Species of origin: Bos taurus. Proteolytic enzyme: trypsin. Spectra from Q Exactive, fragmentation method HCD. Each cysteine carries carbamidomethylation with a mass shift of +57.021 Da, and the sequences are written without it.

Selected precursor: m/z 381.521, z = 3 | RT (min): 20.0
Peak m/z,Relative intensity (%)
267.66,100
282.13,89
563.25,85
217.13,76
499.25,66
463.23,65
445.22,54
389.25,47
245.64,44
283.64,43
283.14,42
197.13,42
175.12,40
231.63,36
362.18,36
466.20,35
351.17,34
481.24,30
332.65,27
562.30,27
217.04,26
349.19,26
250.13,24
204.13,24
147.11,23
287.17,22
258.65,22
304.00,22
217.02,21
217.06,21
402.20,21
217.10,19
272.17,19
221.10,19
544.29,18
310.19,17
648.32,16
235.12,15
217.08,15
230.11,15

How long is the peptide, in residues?
10 residues in total.

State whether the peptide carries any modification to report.
Yes, modified as follows: oxidation on M8.

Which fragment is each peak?
147.11: y1 | 204.13: y2 | 351.17: y3 | 466.20: y4 | 563.25: y5 | 282.13: y5++ | 481.24: b4 | 287.17: y3-CH4SO | 402.20: y4-CH4SO | 499.25: y5-CH4SO | 250.13: y5-CH4SO++ | 362.18: b3-H2O | 463.23: b4-H2O | 562.30: b5-H2O

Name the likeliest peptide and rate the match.
  EIHTVPDM[Oxidation]GK | very high, 99%

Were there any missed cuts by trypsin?
There are none.

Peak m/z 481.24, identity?
That's b4 at m/z 481.24, in other words the first 4 residues (EIHT), charge 1+.

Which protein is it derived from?
Serine/threonine-protein phosphatase 2A activator (PTPA, Q2KJ44), residues 29 to 38.